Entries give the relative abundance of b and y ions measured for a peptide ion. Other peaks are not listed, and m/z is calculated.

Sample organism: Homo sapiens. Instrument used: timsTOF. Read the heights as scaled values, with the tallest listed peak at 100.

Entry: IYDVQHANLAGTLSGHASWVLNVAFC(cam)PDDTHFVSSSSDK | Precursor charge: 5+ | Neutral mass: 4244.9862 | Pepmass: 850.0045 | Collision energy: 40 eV
436.204;28% = y4
523.236;61% = y5
547.759;41% = y10(2+)
610.268;54% = y6
662.786;46% = y12(2+)
709.336;21% = y7
711.313;56% = y13(2+)
791.328;26% = y14(2+)
827.405;36% = b7
856.405;14% = y8
864.862;100% = y15(2+)
874.939;56% = b17(2+)
900.381;48% = y16(2+)
949.915;30% = y17(2+)
993.464;21% = y9
1006.936;36% = y18(2+)
1011.495;40% = b19(2+)
1054.532;8% = b9
1061.029;25% = b20(2+)
1063.478;24% = y19(2+)
1117.571;36% = b21(2+)
1125.569;26% = b10
1174.593;29% = b22(2+)
1182.590;5% = b11
1224.127;54% = b23(2+)
1259.646;24% = b24(2+)
1421.618;15% = y13
//

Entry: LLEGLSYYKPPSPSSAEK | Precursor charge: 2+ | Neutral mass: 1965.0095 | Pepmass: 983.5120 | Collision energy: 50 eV
276.155;100% = y2
347.193;83% = y3
413.239;73% = b4
434.225;60% = y4
526.324;53% = b5
618.309;53% = y6
705.341;69% = y7
776.419;68% = b7
802.394;32% = y8
899.447;73% = y9
939.482;35% = b8
1027.542;12% = y10
1067.577;53% = b9
1190.605;41% = y11
1440.701;45% = y13
//

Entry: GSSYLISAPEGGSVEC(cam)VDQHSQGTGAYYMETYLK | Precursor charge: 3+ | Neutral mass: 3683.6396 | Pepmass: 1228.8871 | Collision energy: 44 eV
395.156;90% = b4
508.240;77% = b5
621.324;45% = b6
779.393;100% = b8
1119.532;75% = b12
1453.634;48% = y26(2+)
1489.153;76% = y27(2+)
1524.704;57% = y13
//

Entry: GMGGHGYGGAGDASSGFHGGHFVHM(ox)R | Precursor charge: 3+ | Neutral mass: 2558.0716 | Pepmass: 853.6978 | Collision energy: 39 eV
459.213;58% = y3
497.193;64% = b6
547.259;100% = y9(2+)
660.257;43% = b7
692.820;50% = y12(2+)
705.350;61% = y5
717.277;52% = b8
771.855;60% = y14(2+)
842.409;36% = y6
899.430;20% = y7
950.419;50% = y19(2+)
956.452;97% = y8
1060.461;99% = y21(2+)
1119.470;30% = b24(2+)
1186.012;22% = y24(2+)
1262.485;28% = b15
1471.665;17% = y13
//

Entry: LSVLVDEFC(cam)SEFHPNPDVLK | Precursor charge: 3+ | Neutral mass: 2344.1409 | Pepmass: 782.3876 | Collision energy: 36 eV
260.197;38% = y2
300.192;55% = b3
343.198;51% = y6(2+)
359.265;21% = y3
413.276;74% = b4
512.344;21% = b5
571.345;30% = y5
598.309;16% = y10(2+)
627.371;53% = b6
641.825;39% = y11(2+)
685.388;21% = y6
721.840;51% = y12(2+)
782.441;34% = y7
795.375;89% = y13(2+)
859.896;37% = y14(2+)
917.409;100% = y15(2+)
919.500;33% = y8
936.435;21% = b16(2+)
966.943;66% = y16(2+)
993.949;48% = b17(2+)
1023.485;95% = y17(2+)
1063.513;13% = b9
1066.568;32% = y9
1073.020;52% = y18(2+)
1195.611;32% = y10
1282.643;29% = y11
//

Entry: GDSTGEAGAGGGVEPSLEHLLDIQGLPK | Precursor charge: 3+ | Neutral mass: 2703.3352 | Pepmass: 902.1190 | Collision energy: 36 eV
361.135;77% = b4
418.157;48% = b5
542.330;47% = y5
547.199;100% = b6
618.237;69% = b7
675.258;33% = b8
746.295;43% = b9
803.317;34% = b10
844.965;89% = y15(2+)
860.338;83% = b11
883.525;41% = y8
894.499;63% = y16(2+)
911.416;96% = b20(2+)
951.520;10% = y18(2+)
967.958;58% = b21(2+)
980.031;87% = y19(2+)
1044.060;62% = y21(2+)
1079.579;83% = y22(2+)
1133.668;78% = y10
1172.611;45% = y24(2+)
//

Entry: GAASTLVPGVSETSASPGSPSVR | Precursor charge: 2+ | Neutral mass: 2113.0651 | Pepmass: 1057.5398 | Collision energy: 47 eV
388.183;100% = b5
501.267;54% = b6
600.335;68% = b7
699.378;38% = y7
786.410;78% = y8
853.478;97% = b10
940.510;68% = b11
1261.602;64% = y13
1415.701;68% = b16
1417.692;89% = y15
1514.745;54% = y16
//

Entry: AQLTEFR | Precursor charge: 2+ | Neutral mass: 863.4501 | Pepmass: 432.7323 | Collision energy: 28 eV
200.103;53% = b2
313.187;37% = b3
322.187;56% = y2
451.230;45% = y3
552.278;100% = y4
665.362;86% = y5
//

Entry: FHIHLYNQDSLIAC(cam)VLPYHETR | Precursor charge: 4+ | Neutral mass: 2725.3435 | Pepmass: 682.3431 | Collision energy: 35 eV
276.167;36% = y2
285.135;74% = b2
398.219;63% = b3
405.209;20% = y3
458.238;68% = y7(2+)
463.238;88% = b7(2+)
527.267;69% = b8(2+)
535.278;18% = b4
542.268;73% = y4
584.780;82% = b9(2+)
623.306;96% = y10(2+)
648.362;16% = b5
684.838;77% = b11(2+)
705.331;53% = y5
741.380;39% = b12(2+)
776.899;43% = b13(2+)
779.906;48% = y13(2+)
802.384;100% = y6
811.425;34% = b6
906.448;29% = b15(2+)
915.468;69% = y7
925.468;29% = b7
958.470;96% = y16(2+)
1011.517;18% = b17(2+)
1014.537;48% = y8
//

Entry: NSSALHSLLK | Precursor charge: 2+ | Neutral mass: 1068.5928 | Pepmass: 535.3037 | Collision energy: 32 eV
460.313;57% = y4
597.372;62% = y5
610.294;68% = b6
697.326;75% = b7
710.456;99% = y6
781.493;100% = y7
868.525;62% = y8
955.557;76% = y9
//

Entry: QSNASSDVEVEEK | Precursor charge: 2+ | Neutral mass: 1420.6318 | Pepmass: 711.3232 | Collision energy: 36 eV
330.141;94% = b3
401.178;100% = b4
488.210;81% = b5
504.266;82% = y4
633.309;54% = y5
732.377;27% = y6
789.337;45% = b8
847.404;21% = y7
934.436;72% = y8
1021.468;33% = y9
1092.505;73% = y10
1206.548;82% = y11
1293.580;54% = y12
//

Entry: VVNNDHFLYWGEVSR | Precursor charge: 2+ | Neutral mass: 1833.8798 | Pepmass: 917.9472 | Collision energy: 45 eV
547.283;30% = y5
679.316;63% = b6
733.363;40% = y6
826.384;53% = b7
896.426;100% = y7
939.468;97% = b8
1009.510;46% = y8
1102.532;27% = b9
1156.579;37% = y9
//

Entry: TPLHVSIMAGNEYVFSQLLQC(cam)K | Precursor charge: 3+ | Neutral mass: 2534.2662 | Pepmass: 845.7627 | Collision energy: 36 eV
307.143;33% = y2
435.202;83% = y3
504.271;42% = b10(2+)
512.268;75% = y8(2+)
548.286;43% = y4
548.319;19% = b5
561.292;88% = b11(2+)
561.802;48% = y9(2+)
625.814;68% = b12(2+)
635.351;22% = b6
643.334;88% = y10(2+)
661.370;48% = y5
707.345;100% = b13(2+)
707.855;6% = y11(2+)
748.435;35% = b7
756.879;94% = b14(2+)
764.877;17% = y12(2+)
789.429;49% = y6
828.906;53% = y14(2+)
830.414;88% = b15(2+)
873.930;28% = b16(2+)
876.461;17% = y7
879.476;33% = b8
950.513;41% = b9
994.501;44% = b18(2+)
1007.534;32% = b10
1023.529;30% = y8
1051.043;45% = b19(2+)
1121.577;42% = b11
1122.598;32% = y9
1250.620;19% = b12
1285.661;30% = y10
1413.683;14% = b13
//